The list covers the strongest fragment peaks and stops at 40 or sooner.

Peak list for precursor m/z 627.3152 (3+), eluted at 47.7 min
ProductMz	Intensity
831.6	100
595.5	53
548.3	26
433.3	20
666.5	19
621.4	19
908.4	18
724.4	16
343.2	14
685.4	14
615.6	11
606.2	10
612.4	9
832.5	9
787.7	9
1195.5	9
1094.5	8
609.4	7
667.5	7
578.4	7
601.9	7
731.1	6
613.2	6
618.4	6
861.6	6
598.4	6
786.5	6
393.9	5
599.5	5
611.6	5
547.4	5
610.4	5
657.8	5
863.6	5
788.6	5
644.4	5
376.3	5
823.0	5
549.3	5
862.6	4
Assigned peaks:
m/z 376.3: y1 +K(+229.16)
m/z 433.3: y2 +G
m/z 548.3: y3 +D
m/z 685.4: y4 +H
m/z 343.2: y4++
m/z 786.5: y5 +T
m/z 393.9: y5++
m/z 908.4: b5
m/z 1094.5: b6 +W
m/z 1195.5: b7 +T
m/z 598.4: b7++
m/z 724.4: b9++ +HD
m/z 657.8: b8-H2O++
m/z 621.4: prec-H2O+++
m/z 549.3: y3 13C
Leading candidate: (+229.16)-FTC(+125.05)MAWTHDGK(+229.16)
Conf.: confident
Modifications: a TMT 6/10/11-plex tag on the N-terminus, N-ethylmaleimide on C3 and a TMT 6/10/11-plex tag on K11
Error: +4.0 ppm
Backbone bonds with an ion: 6 of 10
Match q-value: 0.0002
Source protein: Prolyl endopeptidase (Prep, Q9QUR6)
Location: 173-183
Taxon: Mus musculus

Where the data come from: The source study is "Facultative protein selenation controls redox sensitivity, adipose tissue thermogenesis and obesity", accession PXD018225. Source species: Mus musculus. For digestion, trypsin was used. Setup: LTQ Orbitrap Velos, CID. MS2 resolution: low (0.5 m/z tolerance).